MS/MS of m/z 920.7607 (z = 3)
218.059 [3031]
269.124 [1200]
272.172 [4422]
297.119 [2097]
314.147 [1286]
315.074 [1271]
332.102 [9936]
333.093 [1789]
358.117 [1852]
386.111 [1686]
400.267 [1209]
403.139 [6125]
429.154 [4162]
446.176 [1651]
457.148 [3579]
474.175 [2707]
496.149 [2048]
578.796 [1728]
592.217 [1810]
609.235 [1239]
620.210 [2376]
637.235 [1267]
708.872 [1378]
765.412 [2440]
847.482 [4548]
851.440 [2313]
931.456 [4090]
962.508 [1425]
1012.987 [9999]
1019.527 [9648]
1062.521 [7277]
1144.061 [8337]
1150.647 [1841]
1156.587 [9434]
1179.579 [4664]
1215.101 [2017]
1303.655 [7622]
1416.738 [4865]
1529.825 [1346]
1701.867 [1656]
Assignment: C(+57.02)GNAAYVYC(+57.02)GDILFHGDTFQAKPR
Estimated confidence: confident
Molecular formula: C122H178N34O36S2; Calculated mass: 2759.2584 Da; Error: +0.7 ppm; Explained intensity: 86%; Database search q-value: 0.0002; Residues whose order the peaks leave open: C1-G2, G10-D11, T18-A21, P23-R24
Peak labels:
- 1012.987: y17++
- 332.102: b3
- 1019.527: y9
- 1156.587: y10
- 1144.061: y19++
- 1303.655: y11
- 1062.521: y18++
- 403.139: b4
- 1416.738: y12
- 1179.579: y20++
- 847.482: y7
- 272.172: y2
- 931.456: y16++
- 457.148: b5-NH3
- 218.059: b2
- 474.175: b5
- 765.412: y13++
- 620.210: b6-NH3
- 851.440: y15++
- 496.149: int YC(+57.02)GD
- 578.796: y10++
- 386.111: b4-NH3
- 1701.867: y15
- 962.508: y8
- 708.872: y12++
- 1529.825: y13
- 314.147: int GNAA
- 315.074: b3-NH3
- 637.235: b6
- 400.267: y3

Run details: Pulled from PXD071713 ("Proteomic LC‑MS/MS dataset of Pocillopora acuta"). Derived from Pocillopora acuta. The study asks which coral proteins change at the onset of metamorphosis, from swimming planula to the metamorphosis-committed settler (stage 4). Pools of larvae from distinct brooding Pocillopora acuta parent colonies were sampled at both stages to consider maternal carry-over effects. Proteins were digested with trypsin. Peptides were fragmented with HCD and the spectra were recorded on Q Exactive HF.